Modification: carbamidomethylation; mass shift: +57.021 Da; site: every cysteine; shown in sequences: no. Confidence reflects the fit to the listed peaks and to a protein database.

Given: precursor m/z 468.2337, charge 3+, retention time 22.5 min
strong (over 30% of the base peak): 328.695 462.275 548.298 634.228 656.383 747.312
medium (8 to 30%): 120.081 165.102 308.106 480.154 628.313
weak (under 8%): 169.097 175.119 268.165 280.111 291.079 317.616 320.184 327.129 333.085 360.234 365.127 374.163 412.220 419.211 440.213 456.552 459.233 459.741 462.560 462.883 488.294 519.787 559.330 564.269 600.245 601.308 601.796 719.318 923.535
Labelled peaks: 175.119: y1 +R, 360.234: y3 +GK, 488.294: y4 +Q, 559.330: y5 +A, 656.383: y6 +P, 328.695: y6++, 923.535: y9 +PGI, 462.275: y9++, 519.787: y10++ +D, 548.298: y11++ +G, 628.313: y12++ +C, 419.211: y12+++, 308.106: b2 +FC, 365.127: b3 +G, 480.154: b4 +D, 634.228: b6 +PG, 747.312: b7 +I, 320.184: y6-NH3++, 280.111: a2, 719.318: a7, 462.560: precursor-NH3+++, 169.097: int(PA), 268.165: int(PGI), 327.129: int(GDPG), 333.085: int(CGD), 120.081: immonium F
Candidates:
1) FCGDPGIPAQGKR - 0.99
Mods: only the fixed ones; Chemical formula: C60H95N19O18S; Monoisotopic mass: 1401.6823 Da; Precursor neutral mass: 1401.679 Da; Stretches of unproven order: P5-G6, G11-K12

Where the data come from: Conditions of this sample: run type: standard. Ions fragmented via HCD. Sample: chemically synthesised peptides.